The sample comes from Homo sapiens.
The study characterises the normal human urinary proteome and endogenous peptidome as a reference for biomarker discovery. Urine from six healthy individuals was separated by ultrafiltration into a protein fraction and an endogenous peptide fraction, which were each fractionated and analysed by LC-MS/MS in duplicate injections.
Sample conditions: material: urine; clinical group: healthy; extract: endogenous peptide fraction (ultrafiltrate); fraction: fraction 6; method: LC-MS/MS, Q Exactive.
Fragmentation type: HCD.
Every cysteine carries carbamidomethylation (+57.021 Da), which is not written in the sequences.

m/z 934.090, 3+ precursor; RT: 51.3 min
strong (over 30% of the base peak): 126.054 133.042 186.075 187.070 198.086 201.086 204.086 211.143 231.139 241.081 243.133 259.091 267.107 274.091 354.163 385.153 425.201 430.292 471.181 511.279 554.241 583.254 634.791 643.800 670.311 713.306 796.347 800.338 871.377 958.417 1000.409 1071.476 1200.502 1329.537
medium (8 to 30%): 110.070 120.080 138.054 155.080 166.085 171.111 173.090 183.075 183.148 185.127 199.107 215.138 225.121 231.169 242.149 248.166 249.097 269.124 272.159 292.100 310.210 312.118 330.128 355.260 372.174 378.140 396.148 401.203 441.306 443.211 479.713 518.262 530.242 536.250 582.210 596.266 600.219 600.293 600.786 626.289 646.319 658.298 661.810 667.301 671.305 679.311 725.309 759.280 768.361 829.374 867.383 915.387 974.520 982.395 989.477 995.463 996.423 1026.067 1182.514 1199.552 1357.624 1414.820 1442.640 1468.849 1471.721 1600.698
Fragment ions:
- imm. H, 110.070
- y2-H2O, 187.070
- b2-NH3, 225.121
- b2, 242.149
- int SAL, 272.159
- int EAE-H2O, 312.118
- int EAE, 330.128
- b3-NH3, 354.163
- int LEE, 372.174
- int EHE-H2O, 378.140
- int EHE, 396.148
- int SALE, 401.203
- b4-NH3, 425.201
- int LEAE, 443.211
- y4, 471.181
- b5-NH3, 554.241
- y5-H2O, 582.210
- y5, 600.219
- b10++, 600.786
- b12-NH3++, 671.305
- y6, 713.306
- y7, 800.338
- y8, 871.377
- y9-H2O, 982.395
- y9, 1000.409
- y10, 1071.476
- y11-H2O, 1182.514
- y11, 1200.502
- y12, 1329.537
- y13, 1442.640
- b13, 1471.721
- y15, 1600.698
Plausible peptides:
1. QLEAEKMELQSALEEAEASLEHEEG (probable)
PTMs: none
Molecular formula: C116H186N30O48S
Theoretical neutral mass: 2799.2756 Da
Intensity explained: 35%
Organism: Homo sapiens
Precursor neutral mass: 2799.248 Da